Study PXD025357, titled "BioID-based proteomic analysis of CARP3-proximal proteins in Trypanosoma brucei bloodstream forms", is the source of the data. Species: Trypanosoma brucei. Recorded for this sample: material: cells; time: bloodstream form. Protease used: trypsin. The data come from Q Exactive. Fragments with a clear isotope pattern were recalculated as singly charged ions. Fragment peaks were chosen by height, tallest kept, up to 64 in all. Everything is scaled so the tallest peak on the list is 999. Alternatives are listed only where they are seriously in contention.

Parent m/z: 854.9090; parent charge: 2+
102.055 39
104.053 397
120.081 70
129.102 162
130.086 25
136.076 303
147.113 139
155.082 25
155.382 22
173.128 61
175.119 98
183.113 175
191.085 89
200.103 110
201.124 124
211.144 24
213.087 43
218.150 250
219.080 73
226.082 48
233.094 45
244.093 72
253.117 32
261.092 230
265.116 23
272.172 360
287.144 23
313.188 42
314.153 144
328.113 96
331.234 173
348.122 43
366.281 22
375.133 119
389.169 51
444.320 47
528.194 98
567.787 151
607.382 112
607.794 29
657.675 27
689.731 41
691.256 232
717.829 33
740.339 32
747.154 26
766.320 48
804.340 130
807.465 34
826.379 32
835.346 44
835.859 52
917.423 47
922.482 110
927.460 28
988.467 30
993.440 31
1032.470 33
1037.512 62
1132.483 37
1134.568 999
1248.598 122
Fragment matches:
  147.11 y1
  218.15 y2
  331.23 y3
  444.32 y4
  607.38 y5
  807.47 y7
  922.48 y8
  1037.51 y9
  1134.57 y10
  567.79 y10++
  1248.60 y11
  201.12 b2
  129.10 y1-H2O
  130.09 y1-NH3
  183.11 b2-H2O
  314.15 b3-H2O
  173.13 a2
  191.09 int SM-CO
  213.09 int PD
  219.08 int SM
  226.08 int EN-H2O
  233.09 int ME-CO
  244.09 int EN
  261.09 int ME
  328.11 int PDD
  348.12 int SME
  375.13 int MEN
  528.19 int PDDAE
  691.26 int PDDAEY
  102.06 imm E
  104.05 imm M
  136.08 imm Y
Rank 1: LSMENPDDAEYIIAK, probability 99%
Modifications: none
Error: +0.5 ppm
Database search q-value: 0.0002
Protein match: 26S proteasome regulatory subunit RPN3 (Tb11.18.0013, Q386U6)
Residues: 223-237
Measured neutral mass: 1707.803 Da
Order not fixed by the main ion series: L1-S2, M3-E4, A9-E10